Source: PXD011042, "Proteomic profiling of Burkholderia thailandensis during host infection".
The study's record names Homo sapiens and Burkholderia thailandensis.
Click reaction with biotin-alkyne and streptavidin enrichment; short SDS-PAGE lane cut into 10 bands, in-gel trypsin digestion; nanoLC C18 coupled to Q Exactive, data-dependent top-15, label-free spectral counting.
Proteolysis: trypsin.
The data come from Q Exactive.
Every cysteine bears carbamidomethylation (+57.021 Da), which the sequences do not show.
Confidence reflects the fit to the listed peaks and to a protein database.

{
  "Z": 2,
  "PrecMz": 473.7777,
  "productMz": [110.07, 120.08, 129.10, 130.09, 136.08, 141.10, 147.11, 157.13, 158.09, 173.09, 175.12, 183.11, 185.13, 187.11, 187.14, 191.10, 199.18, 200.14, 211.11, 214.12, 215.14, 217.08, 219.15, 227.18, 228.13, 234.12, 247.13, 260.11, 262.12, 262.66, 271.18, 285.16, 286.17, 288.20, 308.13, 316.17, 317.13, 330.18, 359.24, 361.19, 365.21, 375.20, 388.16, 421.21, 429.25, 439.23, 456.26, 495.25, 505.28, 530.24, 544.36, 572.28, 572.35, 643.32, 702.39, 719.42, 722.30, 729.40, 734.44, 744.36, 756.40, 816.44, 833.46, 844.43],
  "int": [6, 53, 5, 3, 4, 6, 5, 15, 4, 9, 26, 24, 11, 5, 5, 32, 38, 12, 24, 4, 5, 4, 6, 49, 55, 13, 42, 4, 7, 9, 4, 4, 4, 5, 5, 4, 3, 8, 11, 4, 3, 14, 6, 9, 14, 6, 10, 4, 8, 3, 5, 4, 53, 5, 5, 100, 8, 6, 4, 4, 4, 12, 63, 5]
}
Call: INFVNALR (confidence 99%)
PTMs: none; Theoretical neutral mass: 945.5396 Da; Source protein: Orotate phosphoribosyltransferase (pyrE, A0AAW9CXW8); Order not shown by the fragments: V4-N5
What each peak is: 175.12 (y1 +R), 288.20 (y2 +L), 359.24 (y3 +A), 572.35 (y5 +VN), 719.42 (y6 +F), 833.46 (y7 +N), 228.13 (b2 +IN), 375.20 (b3 +F), 158.09 (y1-NH3), 271.18 (y2-NH3), 702.39 (y6-NH3), 816.44 (y7-NH3), 211.11 (b2-NH3), 456.26 (b4-H2O), 200.14 (a2), 157.13 (AL-CO internal), 185.13 (AL internal), 214.12 (VN internal), 234.12 (NF-CO internal), 262.12 (NF internal), 285.16 (VNA internal), 361.19 (NFV internal), 120.08 (Imm-F)